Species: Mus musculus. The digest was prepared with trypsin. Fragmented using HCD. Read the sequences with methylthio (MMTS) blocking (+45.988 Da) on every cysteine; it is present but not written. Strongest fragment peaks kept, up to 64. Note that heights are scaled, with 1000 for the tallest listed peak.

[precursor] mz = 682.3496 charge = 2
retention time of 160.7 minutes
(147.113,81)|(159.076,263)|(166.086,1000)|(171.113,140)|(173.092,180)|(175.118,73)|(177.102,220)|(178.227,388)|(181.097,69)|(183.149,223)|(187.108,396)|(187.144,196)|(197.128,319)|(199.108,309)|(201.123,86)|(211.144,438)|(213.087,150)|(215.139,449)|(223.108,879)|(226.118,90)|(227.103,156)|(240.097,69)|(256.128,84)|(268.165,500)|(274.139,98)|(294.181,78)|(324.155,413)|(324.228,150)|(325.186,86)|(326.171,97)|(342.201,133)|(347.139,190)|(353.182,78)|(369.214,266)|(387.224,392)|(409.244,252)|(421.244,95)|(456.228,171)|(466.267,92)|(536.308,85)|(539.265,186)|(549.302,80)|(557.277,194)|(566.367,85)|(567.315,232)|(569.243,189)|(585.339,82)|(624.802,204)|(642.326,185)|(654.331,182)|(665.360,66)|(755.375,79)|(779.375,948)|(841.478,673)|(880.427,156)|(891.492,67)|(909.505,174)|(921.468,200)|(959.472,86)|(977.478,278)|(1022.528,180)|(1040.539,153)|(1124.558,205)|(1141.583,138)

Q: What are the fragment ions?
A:
* 159.076 = int TG
* 166.086 = y1+
* 171.113 = int LG
* 173.092 = int TA
* 181.097 = int TP-H2O
* 183.149 = int PL-CO
* 187.144 = a2+
* 197.128 = b2-H2O+
* 199.108 = int TP
* 211.144 = int PL
* 215.139 = b2+
* 223.108 = y2+
* 256.128 = int TAT-H2O
* 268.165 = b3-H2O+
* 274.139 = int TAT
* 324.155 = y3+
* 325.186 = int PLGG
* 347.139 = int GGMT
* 369.214 = b4-H2O+
* 387.224 = b4+
* 409.244 = int PTPL
* 456.228 = int PLGGM
* 466.267 = b5-H2O+
* 557.277 = int PLGGMT
* 567.315 = b6-H2O+
* 569.243 = y6+
* 779.375 = y8+
* 880.427 = y9+
* 891.492 = b10-H2O+
* 909.505 = b10+
* 959.472 = y10-H2O+
* 977.478 = y10+
* 1022.528 = b11-H2O+
* 1040.539 = b11+
* 1141.583 = b12+

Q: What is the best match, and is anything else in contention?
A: LTATPTPLGGMTGF
Est. probability: 99%

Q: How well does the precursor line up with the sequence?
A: Calculated m/z: 682.3499; error: -0.5 ppm.